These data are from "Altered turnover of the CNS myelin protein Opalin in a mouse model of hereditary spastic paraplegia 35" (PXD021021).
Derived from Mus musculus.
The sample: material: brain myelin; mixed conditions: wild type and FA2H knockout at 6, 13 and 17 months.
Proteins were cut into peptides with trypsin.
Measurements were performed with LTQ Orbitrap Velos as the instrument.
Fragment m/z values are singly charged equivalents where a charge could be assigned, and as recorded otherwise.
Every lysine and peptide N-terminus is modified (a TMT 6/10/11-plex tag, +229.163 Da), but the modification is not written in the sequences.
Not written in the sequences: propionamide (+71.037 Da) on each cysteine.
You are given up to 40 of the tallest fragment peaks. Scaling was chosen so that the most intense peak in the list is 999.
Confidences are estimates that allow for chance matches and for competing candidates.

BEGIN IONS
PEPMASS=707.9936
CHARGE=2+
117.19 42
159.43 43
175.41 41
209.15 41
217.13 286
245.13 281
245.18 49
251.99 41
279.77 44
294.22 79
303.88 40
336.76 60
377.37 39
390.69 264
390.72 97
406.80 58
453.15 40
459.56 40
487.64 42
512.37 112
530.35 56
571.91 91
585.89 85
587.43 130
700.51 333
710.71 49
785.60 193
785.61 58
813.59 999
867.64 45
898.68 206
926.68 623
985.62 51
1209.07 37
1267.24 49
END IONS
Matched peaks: 245.18 is y2, 587.43 is b1, 700.51 is b2, 813.59 is b3, 926.68 is b4, 512.37 is b5^2+, 585.89 is b6^2+, 785.60 is a3, 898.68 is a4, 217.13 is int PF-28, 245.13 is int PF
Top candidate: KILIPFLL
Probability correct: 0.98
Mods: only the fixed ones
Monoisotopic mass: 1413.9729 Da
Intensity explained: 70%
Bonds covered: 6 of 7
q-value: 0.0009
From protein: 3-oxo-5-alpha-steroid 4-dehydrogenase 1 (Srd5a1, Q68FF9)
Protein's organism: Mus musculus
Neutral mass: 1413.973 Da